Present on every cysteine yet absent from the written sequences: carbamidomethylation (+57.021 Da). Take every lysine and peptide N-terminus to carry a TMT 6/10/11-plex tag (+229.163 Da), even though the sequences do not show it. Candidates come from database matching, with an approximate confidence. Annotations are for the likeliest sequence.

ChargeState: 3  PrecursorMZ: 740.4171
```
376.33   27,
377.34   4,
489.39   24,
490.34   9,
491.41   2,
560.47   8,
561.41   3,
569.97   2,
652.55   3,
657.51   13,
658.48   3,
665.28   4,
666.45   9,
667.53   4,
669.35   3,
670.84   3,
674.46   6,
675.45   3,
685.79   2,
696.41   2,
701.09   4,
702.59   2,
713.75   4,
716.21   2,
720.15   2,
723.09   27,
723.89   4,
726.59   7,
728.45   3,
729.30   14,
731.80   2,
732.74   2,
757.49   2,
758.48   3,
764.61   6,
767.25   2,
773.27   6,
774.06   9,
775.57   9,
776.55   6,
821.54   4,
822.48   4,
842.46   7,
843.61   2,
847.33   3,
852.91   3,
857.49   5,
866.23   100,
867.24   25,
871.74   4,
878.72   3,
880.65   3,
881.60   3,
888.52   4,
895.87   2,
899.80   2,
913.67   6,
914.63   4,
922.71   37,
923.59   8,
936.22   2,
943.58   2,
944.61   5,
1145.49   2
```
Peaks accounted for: 866.23 is b14^2, 922.71 is b15^2, 376.33 is y1, 723.09 is b11^2, 489.39 is y2, 729.30 is b5, 657.51 is b10-H2O^2 or y4-NH3, 775.57 is y5, 490.34 is y2+i, 666.45 is b10^2, 560.47 is y3, 842.46 is b6, 674.46 is y4, 377.34 is y1+i, 888.52 is y6, 675.45 is y4+i, 561.41 is y3+i, 758.48 is y5-NH3, 757.49 is y5-H2O, 843.61 is b6+i, 943.58 is b7
Possible sequences:
- AEIEGLTDSWLTNALK, probability 99%
Calculated monoisotopic mass: 2218.2251 Da
Mass error: +2.0 ppm
Explained intensity: 64%
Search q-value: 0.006
From protein: Protein phosphatase EYA4 (EYA4, O95677)
Species: Homo sapiens
Precursor neutral mass: 2218.229 Da

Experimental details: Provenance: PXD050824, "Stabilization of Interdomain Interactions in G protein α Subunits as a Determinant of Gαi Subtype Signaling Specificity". The sample comes from Homo sapiens. Proximity-labeling proteomics compared the interaction partners of the closely related G protein subunits Gαi1 and Gαi2 to explain why Gαi1 engages targets such as PDZ-RhoGEF more strongly. Labeled proteins were digested on bead, multiplexed with TMT 11-plex and fractionated, so each run mixes all conditions. Proteins were cut into peptides with trypsin. How were the spectra acquired? On Orbitrap Fusion, using CID. MS2 resolution: low (0.5 m/z tolerance).